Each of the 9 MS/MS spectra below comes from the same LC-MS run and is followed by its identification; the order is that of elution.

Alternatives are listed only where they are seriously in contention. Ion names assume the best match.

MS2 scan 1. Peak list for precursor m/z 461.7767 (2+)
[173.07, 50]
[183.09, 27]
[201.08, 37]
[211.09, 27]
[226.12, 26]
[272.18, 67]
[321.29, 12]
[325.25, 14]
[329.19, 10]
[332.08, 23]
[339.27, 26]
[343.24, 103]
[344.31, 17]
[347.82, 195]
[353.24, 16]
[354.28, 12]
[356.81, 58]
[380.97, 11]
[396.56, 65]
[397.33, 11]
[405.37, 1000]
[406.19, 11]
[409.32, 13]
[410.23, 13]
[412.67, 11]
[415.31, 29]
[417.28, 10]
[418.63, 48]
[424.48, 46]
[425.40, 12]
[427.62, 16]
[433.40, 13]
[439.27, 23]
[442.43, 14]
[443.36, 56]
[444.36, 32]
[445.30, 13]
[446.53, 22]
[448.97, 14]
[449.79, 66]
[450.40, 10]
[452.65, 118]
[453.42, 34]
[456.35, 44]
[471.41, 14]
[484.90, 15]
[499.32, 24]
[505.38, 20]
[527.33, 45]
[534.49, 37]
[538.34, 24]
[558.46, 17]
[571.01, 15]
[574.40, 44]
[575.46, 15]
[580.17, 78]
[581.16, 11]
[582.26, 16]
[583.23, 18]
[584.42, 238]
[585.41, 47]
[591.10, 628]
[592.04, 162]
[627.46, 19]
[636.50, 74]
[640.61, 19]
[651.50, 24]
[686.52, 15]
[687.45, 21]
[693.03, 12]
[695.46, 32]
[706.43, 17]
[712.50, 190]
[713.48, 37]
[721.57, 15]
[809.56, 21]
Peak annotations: 272.18 [y(2) +PR]; 343.24 [y(3) +A]; 456.35 [y(4) +L]; 527.33 [y(5) +A]; 584.42 [y(6) +G]; 712.50 [y(7) +Q]; 356.81 [y(7)(2+)]; 809.56 [y(8) +P]; 405.37 [y(8)(2+)]; 211.09 [b(2) +LP]; 339.27 [b(3) +Q]; 651.50 [b(7)]; 695.46 [y(7)-17]; 183.09 [a(2)]; 452.65 [precursor-18(2+)]; 585.41 [y(6) isotope]; 713.48 [y(7) isotope]
Best candidate: LPQGALAPR
Estimated confidence: 0.99
Molecular formula: C41H71N13O11; Backbone bonds with an ion: 7 of 8; Precursor neutral mass: 921.539 Da

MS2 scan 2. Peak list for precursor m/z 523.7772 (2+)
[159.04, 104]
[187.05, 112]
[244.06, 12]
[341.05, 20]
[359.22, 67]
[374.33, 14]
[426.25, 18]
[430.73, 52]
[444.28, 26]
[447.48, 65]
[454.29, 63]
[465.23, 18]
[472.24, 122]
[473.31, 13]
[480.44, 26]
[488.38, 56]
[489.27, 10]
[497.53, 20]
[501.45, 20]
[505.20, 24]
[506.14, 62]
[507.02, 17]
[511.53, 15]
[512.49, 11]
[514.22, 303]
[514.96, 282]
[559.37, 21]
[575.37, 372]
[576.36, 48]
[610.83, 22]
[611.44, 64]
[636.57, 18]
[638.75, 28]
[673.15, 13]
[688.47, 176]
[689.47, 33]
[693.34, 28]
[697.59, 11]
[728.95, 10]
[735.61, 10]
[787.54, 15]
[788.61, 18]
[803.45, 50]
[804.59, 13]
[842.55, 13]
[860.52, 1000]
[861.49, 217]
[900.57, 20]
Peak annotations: 374.33 [y(3) +NLK]; 488.38 [y(4) +N]; 575.37 [y(5) +S]; 688.47 [y(6) +I]; 803.45 [y(7) +D]; 860.52 [y(8) +G]; 430.73 [y(8)(2+)]; 480.44 [y(9)(2+) +V]; 187.05 [b(2) +SV]; 359.22 [b(4) +GD]; 472.24 [b(5) +I]; 559.37 [b(6) +S]; 900.57 [b(9) +NNL]; 454.29 [b(5)-18]; 159.04 [a(2)]; 444.28 [a(5)]; 514.96 [precursor-18(2+)]; 473.31 [b(5) isotope]; 489.27 [y(4) isotope]; 576.36 [y(5) isotope]; 689.47 [y(6) isotope]; 804.59 [y(7) isotope]; 861.49 [y(8) isotope]
Best candidate: SVGDISNNLK
Estimated confidence: 0.99
Molecular formula: C43H75N13O17; Backbone bonds with an ion: 8 of 9; Precursor neutral mass: 1045.540 Da

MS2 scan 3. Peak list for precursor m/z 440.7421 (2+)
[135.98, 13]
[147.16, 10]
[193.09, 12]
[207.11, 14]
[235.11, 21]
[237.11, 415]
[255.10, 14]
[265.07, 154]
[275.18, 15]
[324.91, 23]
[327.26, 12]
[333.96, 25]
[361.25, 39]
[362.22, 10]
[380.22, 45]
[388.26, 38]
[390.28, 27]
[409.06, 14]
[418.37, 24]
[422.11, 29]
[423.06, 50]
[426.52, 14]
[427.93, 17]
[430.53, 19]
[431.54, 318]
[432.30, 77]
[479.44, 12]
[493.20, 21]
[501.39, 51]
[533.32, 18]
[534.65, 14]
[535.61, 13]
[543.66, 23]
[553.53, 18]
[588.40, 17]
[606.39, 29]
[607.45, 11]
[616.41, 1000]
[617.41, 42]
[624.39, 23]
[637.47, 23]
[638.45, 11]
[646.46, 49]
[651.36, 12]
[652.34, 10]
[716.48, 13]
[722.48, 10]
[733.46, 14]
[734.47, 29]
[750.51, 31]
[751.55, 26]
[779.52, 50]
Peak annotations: 388.26 [y(3) +LQK]; 501.39 [y(4) +L]; 616.41 [y(5) +D]; 779.52 [y(6) +Y]; 390.28 [y(6)(2+)]; 265.07 [b(2) +TY]; 380.22 [b(3) +D]; 493.20 [b(4) +L]; 606.39 [b(5) +L]; 734.47 [b(6) +Q]; 237.11 [a(2)]; 431.54 [precursor-18(2+)]; 607.45 [b(5) isotope]; 617.41 [y(5) isotope]
Best candidate: TYDLLQK
Estimated confidence: 0.99
Molecular formula: C40H65N9O13; Backbone bonds with an ion: 6 of 6; Precursor neutral mass: 879.470 Da

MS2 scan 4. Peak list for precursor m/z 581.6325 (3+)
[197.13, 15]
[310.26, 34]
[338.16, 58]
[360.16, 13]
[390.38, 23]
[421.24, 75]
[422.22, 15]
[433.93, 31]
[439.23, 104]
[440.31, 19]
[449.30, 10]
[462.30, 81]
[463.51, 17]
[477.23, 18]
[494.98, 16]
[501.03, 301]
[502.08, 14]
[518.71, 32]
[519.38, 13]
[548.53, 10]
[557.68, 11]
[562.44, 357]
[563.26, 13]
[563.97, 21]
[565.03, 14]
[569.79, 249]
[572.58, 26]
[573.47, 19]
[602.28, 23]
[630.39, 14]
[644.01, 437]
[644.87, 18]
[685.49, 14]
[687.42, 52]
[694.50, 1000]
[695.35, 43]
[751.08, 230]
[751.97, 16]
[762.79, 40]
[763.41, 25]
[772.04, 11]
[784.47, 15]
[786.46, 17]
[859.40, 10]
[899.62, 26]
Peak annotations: 390.38 [y(6)(2+)]; 433.93 [y(7)(2+) +S]; 462.30 [y(8)(2+) +G]; 518.71 [y(9)(2+) +L]; 562.44 [y(10)(2+) +S]; 644.01 [y(11)(2+) +Y]; 694.50 [y(12)(2+) +T]; 751.08 [y(13)(2+) +I]; 501.03 [y(13)(3+)]; 421.24 [y(3)-17]; 338.16 [b(3)-18]; 602.28 [b(5)-18]; 439.23 [b(8)(2+) or b(4)-18]; 422.22 [y(3)-17 isotope]
Best candidate: EIITYSLGSPEDYKK
Estimated confidence: 0.99
Molecular formula: C79H123N17O27; Backbone bonds with an ion: 8 of 14; Precursor neutral mass: 1741.876 Da

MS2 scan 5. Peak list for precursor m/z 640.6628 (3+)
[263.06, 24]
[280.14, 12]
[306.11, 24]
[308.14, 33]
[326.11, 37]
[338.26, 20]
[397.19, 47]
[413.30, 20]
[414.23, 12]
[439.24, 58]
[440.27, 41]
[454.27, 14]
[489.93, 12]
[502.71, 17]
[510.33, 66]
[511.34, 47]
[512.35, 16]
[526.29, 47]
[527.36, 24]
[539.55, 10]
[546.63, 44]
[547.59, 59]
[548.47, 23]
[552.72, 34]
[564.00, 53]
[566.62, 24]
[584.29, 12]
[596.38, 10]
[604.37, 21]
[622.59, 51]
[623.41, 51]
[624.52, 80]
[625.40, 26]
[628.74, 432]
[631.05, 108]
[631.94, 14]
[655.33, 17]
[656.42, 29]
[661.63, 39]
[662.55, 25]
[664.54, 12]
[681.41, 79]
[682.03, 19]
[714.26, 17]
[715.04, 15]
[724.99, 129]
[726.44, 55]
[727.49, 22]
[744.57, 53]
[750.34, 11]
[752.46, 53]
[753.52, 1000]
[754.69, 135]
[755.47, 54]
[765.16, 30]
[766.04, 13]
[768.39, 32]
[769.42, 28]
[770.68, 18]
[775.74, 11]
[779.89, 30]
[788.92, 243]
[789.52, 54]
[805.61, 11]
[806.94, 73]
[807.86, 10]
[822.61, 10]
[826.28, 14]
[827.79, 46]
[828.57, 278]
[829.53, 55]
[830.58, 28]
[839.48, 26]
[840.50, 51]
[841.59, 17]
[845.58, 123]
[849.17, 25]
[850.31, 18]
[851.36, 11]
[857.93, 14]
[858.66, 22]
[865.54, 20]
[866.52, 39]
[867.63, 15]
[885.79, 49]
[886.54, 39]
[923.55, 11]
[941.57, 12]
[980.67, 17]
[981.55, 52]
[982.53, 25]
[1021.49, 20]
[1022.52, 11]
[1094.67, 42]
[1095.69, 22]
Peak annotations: 681.41 [y(11)(2+)]; 724.99 [y(12)(2+) +S]; 753.52 [y(13)(2+) +G]; 788.92 [y(14)(2+) +A]; 845.58 [y(15)(2+) +L]; 656.42 [y(5)-18]; 397.19 [b(4)-18]
Best candidate: ETLAGSLNISMEELEKR
Estimated confidence: 0.90
Molecular formula: C80H138N22O30S; Backbone bonds with an ion: 5 of 16; Precursor neutral mass: 1918.967 Da

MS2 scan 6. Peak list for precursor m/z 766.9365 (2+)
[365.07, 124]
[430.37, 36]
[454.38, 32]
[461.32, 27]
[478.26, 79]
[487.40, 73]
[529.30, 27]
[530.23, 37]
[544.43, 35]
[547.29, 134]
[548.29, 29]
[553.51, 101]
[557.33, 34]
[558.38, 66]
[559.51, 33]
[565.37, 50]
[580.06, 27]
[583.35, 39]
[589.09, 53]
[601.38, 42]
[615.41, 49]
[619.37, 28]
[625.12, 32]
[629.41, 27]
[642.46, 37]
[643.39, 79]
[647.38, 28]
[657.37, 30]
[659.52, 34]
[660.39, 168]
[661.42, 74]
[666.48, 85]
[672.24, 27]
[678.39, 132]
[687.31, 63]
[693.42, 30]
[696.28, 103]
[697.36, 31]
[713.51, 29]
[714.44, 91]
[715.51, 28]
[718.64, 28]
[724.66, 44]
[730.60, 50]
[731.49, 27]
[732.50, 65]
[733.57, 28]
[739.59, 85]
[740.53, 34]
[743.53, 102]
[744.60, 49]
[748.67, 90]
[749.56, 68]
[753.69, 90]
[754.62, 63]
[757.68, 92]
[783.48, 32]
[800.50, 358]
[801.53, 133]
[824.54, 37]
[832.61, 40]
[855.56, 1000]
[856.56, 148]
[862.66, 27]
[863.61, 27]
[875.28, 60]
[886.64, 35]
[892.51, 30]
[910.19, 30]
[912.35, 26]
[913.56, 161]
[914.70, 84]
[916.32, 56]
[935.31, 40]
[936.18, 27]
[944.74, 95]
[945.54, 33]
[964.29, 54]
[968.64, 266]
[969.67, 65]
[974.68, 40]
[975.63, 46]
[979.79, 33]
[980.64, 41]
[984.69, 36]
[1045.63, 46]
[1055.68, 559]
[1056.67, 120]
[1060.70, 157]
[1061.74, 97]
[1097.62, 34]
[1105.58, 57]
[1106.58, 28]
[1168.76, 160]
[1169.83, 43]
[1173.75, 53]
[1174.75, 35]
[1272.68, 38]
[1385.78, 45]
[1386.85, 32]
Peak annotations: 659.52 [y(6)]; 855.56 [y(8) +PV]; 968.64 [y(9) +L]; 1055.68 [y(10) +S]; 1168.76 [y(11) +L]; 666.48 [y(12)(2+) +Y]; 365.07 [b(3) +SNY]; 478.26 [b(4) +L]; 565.37 [b(5) +S]; 678.39 [b(6) +L]; 714.44 [y(13)-18(2+)]; 461.32 [b(4)-17]; 547.29 [b(5)-18]; 660.39 [b(6)-18]; 1097.62 [b(10)-18]; 856.56 [y(8) isotope]; 969.67 [y(9) isotope]; 1056.67 [y(10) isotope]; 1169.83 [y(11) isotope]
Best candidate: SNYLSLPVQLALSK
Estimated confidence: 0.99
Molecular formula: C70H117N17O21; Backbone bonds with an ion: 6 of 13; Precursor neutral mass: 1531.858 Da

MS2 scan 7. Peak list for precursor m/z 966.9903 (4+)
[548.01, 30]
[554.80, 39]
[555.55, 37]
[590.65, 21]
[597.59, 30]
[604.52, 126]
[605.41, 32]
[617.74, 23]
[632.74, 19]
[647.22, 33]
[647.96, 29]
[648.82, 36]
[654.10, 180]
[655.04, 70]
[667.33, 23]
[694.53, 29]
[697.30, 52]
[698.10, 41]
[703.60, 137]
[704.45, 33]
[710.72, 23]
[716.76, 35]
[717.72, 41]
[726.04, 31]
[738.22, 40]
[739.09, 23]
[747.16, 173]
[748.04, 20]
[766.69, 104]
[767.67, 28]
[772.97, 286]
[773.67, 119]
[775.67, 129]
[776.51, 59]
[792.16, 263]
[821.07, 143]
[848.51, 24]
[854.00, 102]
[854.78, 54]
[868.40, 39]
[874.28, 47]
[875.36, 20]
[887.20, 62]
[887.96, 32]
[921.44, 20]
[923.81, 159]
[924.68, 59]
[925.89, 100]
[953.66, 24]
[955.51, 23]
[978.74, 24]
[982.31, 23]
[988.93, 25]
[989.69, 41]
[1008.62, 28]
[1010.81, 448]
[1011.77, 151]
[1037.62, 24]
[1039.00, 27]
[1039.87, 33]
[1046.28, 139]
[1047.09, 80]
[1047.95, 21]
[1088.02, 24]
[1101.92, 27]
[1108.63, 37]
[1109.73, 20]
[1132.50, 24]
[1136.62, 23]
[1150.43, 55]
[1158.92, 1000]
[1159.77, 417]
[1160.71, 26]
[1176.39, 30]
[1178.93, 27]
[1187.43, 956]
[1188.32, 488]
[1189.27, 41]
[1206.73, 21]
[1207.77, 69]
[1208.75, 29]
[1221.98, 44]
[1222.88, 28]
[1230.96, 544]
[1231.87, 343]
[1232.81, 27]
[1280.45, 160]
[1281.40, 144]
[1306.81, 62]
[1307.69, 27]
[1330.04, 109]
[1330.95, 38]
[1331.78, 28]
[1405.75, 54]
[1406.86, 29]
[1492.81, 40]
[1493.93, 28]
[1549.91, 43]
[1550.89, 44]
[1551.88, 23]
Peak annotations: 925.89 [y(16)(2+)]; 1010.81 [y(18)(2+) +GL]; 1046.28 [y(19)(2+) +A]; 1158.92 [y(21)(2+) +PQ]; 772.97 [y(21)(3+)]; 1187.43 [y(22)(2+) +G]; 821.07 [y(23)(3+) +S]; 1280.45 [y(24)(2+) +V]; 854.00 [y(24)(3+)]; 1330.04 [y(25)(2+) +V]; 1108.63 [b(10)]; 604.52 [b(11)(2+) +V]; 1306.81 [b(12) +V]; 654.10 [b(12)(2+)]; 1405.75 [b(13) +V]; 703.60 [b(13)(2+)]; 1492.81 [b(14) +S]; 747.16 [b(14)(2+)]; 1549.91 [b(15) +G]; 775.67 [b(15)(2+)]; 923.81 [b(18)(2+) +PQA]; 792.16 [y(22)(3+) or y(6)]; 1230.96 [y(23)(2+) or b(35)(3+)]; 1109.73 [b(10) isotope]; 1307.69 [b(12) isotope]; 1406.86 [b(13) isotope]; 1493.93 [b(14) isotope]; 1550.89 [b(15) isotope]
Best candidate: LRPSSAGYEFVVVSGPQAGLDNDIVVTDADLDNFKR
Estimated confidence: 0.99
Molecular formula: C170H266N46O57; Backbone bonds with an ion: 9 of 35; Precursor neutral mass: 3863.932 Da

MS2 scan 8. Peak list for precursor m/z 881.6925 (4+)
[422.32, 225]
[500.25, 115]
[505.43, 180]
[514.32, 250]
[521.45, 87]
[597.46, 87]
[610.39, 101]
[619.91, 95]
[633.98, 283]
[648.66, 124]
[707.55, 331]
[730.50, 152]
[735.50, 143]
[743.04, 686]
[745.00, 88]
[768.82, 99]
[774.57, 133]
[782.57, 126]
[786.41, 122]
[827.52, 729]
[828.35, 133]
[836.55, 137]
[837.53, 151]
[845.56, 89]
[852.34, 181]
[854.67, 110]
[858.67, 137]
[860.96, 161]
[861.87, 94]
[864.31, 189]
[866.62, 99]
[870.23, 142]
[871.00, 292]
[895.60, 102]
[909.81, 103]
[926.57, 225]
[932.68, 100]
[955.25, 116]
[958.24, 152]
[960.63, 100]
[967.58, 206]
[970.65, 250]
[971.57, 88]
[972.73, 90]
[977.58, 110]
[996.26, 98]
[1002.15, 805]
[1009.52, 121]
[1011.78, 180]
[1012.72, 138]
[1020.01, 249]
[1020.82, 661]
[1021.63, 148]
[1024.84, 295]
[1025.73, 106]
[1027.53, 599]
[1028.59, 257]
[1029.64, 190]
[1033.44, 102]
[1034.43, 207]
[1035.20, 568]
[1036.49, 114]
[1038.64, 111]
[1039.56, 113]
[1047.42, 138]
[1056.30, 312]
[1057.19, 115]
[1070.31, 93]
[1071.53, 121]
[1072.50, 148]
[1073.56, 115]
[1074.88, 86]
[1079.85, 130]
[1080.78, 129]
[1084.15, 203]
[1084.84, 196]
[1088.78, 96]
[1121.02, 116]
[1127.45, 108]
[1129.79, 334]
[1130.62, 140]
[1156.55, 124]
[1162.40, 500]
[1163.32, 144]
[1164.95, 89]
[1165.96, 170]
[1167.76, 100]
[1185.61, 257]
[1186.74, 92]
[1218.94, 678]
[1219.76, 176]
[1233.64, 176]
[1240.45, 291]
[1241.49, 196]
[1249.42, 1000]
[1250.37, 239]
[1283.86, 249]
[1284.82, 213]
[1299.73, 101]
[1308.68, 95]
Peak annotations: 422.32 [y(3) +FQK]; 521.45 [y(4) +V]; 782.57 [y(6) +NF]; 970.65 [y(8) +GM]; 1071.53 [y(9) +T]; 1185.61 [y(10) +N]; 1020.82 [y(19)(2+)]; 1056.30 [y(20)(2+) +A]; 1129.79 [y(21)(2+) +F]; 1249.42 [y(24)(2+) +PAA]; 1299.73 [y(25)(2+) +T]; 827.52 [b(10)]; 926.57 [b(11) +V]; 1027.53 [b(12) +T]; 707.55 [b(16)(2+)]; 743.04 [b(17)(2+) +A]; 1084.15 [b(24)(2+)]; 828.35 [b(10) isotope]; 971.57 [y(8) isotope]; 1028.59 [b(12) isotope]; 1186.74 [y(10) isotope]
Best candidate: AGGHSFGGVGVTPAAFAPQATAITTANTGMNFVFQK
Estimated confidence: 0.90
Molecular formula: C158H239N43O47S; Backbone bonds with an ion: 13 of 35; Precursor neutral mass: 3522.741 Da

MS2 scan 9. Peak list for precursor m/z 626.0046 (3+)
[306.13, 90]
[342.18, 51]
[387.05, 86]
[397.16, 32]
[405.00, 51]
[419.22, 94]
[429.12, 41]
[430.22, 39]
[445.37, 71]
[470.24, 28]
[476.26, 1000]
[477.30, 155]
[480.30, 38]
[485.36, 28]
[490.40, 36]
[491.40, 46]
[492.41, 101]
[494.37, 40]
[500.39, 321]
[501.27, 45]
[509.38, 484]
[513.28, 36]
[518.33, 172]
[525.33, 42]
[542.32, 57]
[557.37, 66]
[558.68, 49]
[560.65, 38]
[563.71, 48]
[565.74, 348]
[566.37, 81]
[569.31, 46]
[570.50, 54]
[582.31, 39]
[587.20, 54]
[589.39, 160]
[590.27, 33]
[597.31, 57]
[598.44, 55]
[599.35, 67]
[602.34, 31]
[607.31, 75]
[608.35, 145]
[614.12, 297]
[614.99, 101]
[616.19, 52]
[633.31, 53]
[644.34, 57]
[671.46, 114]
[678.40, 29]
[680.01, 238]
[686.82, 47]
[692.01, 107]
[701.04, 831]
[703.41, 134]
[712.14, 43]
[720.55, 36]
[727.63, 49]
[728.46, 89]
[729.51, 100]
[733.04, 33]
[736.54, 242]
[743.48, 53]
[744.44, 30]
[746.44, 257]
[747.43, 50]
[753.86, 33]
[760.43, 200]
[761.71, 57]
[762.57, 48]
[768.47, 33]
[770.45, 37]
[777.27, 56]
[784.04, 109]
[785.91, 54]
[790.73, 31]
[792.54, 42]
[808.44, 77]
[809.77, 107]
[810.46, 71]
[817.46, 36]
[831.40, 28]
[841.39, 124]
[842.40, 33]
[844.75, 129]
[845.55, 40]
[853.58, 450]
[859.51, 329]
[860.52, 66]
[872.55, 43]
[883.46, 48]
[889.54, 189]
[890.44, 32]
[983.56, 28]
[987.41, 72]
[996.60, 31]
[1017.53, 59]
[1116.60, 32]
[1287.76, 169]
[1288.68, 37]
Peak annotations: 306.13 [y(2) +MR]; 419.22 [y(3) +L]; 476.26 [y(4) +G]; 589.39 [y(5) +I]; 703.41 [y(6) +N]; 760.43 [y(7) +G]; 889.54 [y(8) +E]; 445.37 [y(8)(2+)]; 1017.53 [y(9) +Q]; 509.38 [y(9)(2+)]; 565.74 [y(10)(2+) +I]; 680.01 [y(12)(2+) +DL]; 736.54 [y(13)(2+) +L]; 809.77 [y(14)(2+) +F]; 853.58 [y(15)(2+) +S]; 518.33 [b(5)]; 633.31 [b(6) +D]; 746.44 [b(7) +L]; 859.51 [b(8) +I]; 1116.60 [b(10) +QE]; 1287.76 [b(12) +GN]; 644.34 [b(12)(2+)]; 701.04 [b(13)(2+) +I]; 729.51 [b(14)(2+) +G]; 785.91 [b(15)(2+) +L]; 728.46 [b(7)-18]; 692.01 [b(13)-18(2+)]; 500.39 [b(5)-18 or y(9)-18(2+)]; 477.30 [y(4) isotope]; 590.27 [y(5) isotope]; 747.43 [b(7) isotope]; 860.52 [b(8) isotope]; 890.44 [y(8) isotope]; 1288.68 [b(12) isotope]
Best candidate: GLSFLDLIQEGNIGLMR
Estimated confidence: 0.99
Molecular formula: C83H138N22O25S; Backbone bonds with an ion: 14 of 16; Precursor neutral mass: 1874.992 Da

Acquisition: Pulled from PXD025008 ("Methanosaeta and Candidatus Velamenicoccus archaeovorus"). Sample details: run type: fraction series; organism: Methanosaeta and Candidatus Velamenicoccus archaeovorus (enrichment culture); material: cells; medium: methanogenic medium with limonene as carbon source; extract: 10 000 S pellet (10kS cells); fraction: gel slice 04. Digest: trypsin. These are CID spectra acquired on LTQ Orbitrap Velos. Low-resolution MS/MS; allow 0.5 m/z on fragment masses.